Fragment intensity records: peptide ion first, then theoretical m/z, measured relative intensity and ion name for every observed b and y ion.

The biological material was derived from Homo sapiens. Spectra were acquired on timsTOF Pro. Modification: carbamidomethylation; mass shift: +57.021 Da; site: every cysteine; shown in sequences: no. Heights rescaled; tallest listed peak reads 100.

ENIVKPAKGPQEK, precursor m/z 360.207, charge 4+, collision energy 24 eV
276.155	99	y2
404.214	48	y3
501.267	77	y4
558.288	100	y5
597.864	60	y11^2
686.383	69	y6
757.420	88	y7

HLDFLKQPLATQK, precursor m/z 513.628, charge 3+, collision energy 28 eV
251.150	83	b2
275.171	47	y2
329.200	80	y6^2
366.177	55	b3
376.219	40	y3
441.745	100	b7^2
447.256	50	y4
490.272	20	b8^2
513.246	42	b4
560.340	14	y5
626.330	42	b5
657.393	79	y6
754.425	43	b6
882.483	52	b7
913.547	27	y8

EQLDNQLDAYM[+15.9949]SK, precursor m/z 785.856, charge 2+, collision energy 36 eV
234.145	89	y2
258.108	67	b2
371.193	57	b3
381.180	43	y3
544.244	100	y4
615.281	43	y5
730.308	38	y6
843.392	37	y7
971.450	38	y8
1027.469	62	b9
1085.493	49	y9
1200.520	21	y10
1313.604	56	y11

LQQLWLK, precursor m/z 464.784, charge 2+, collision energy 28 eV
242.150	85	b2
260.197	64	y2
370.208	92	b3
446.276	100	y3
483.293	43	b4
559.360	55	y4
669.372	55	b5
687.419	100	y5
815.477	75	y6

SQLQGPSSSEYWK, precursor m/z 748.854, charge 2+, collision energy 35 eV
216.098	100	b2
329.182	83	b3
333.192	80	y2
457.241	48	b4
496.255	50	y3
514.262	40	b5
611.315	85	b6
712.330	40	y5
799.362	81	y6
872.411	53	b9
886.394	59	y7
983.447	30	y8
1040.468	24	y9
1168.527	51	y10
1281.611	69	y11

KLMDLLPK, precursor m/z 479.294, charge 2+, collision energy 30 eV
242.186	13	b2
244.166	49	y2
357.250	21	y3
373.227	23	b3
470.334	35	y4
488.254	25	b4
585.361	61	y5
601.338	29	b5
714.422	53	b6
716.401	100	y6
811.475	25	b7
829.485	67	y7

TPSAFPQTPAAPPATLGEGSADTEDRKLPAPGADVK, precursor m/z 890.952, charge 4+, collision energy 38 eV
246.181	63	y2
286.140	74	b3
504.245	79	b5
586.320	38	y6
601.298	85	b6
729.357	41	b7
748.907	78	y14^2
754.409	8	y8
830.404	100	b8
885.455	69	y17^2
913.966	66	y18^2
978.487	9	y19^2
998.494	31	b10
1006.998	33	y20^2
1063.540	77	y21^2
1069.531	71	b11
1114.064	41	y22^2
1198.109	70	y24^2
1246.635	64	y25^2

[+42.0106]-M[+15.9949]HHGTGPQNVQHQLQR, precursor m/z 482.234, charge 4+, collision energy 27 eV
303.178	28	y2
327.112	39	b2
341.193	100	y5^2
405.222	4	y6^2
416.262	27	y3
452.690	45	b8^2
454.757	74	y7^2
464.171	30	b3
509.712	30	b9^2
511.778	17	y8^2
521.193	21	b4
544.320	56	y4
559.246	41	b10^2
575.807	61	y9^2
622.240	22	b5
623.275	54	b11^2
624.334	25	y10^2
679.262	22	b6
681.379	72	y5
731.879	33	y13^2
776.314	4	b7
809.438	22	y6
904.373	24	b8
908.506	30	y7
1018.416	19	b9
1150.608	20	y9

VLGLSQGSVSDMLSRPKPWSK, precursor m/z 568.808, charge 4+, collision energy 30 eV
213.160	82	b2
234.145	56	y2
259.142	59	y4^2
383.265	20	b4
420.224	29	y3
470.297	46	b5
493.283	34	y8^2
517.277	45	y4
549.825	40	y9^2
615.345	34	y10^2
655.377	24	b7
672.858	83	y11^2
716.374	100	y12^2
742.409	18	b8
742.425	16	y6
765.901	53	b15^2
765.909	69	y13^2
809.424	27	y14^2
837.935	40	y15^2
841.478	25	b9
901.965	28	y16^2
945.481	29	y17^2
985.558	23	y8
1098.642	18	y9
1229.682	5	y10
1287.661	21	b13
1617.842	25	y14

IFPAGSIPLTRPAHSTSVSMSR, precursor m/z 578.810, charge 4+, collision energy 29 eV
480.223	84	y4
580.280	100	y11^2
658.330	57	y12^2
666.324	14	y6
765.396	35	y14^2
767.372	58	y7
813.923	61	y15^2
854.404	51	y8
942.491	66	y18^2
978.010	45	y19^2

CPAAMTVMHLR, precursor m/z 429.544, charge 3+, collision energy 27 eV
378.713	100	y6^2
400.165	90	b4
425.262	56	y3
444.233	80	y7^2
556.302	70	y4
655.371	68	y5
756.419	26	y6
887.459	51	y7
958.496	42	y8

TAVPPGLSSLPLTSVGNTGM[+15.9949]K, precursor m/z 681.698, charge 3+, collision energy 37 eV
523.287	72	b6
566.260	59	y5
623.282	100	y6
636.372	19	b7
704.361	10	y14^2
722.350	82	y7
809.382	66	y8
810.436	48	b9
886.467	91	y18^2
910.430	77	y9
923.520	62	b10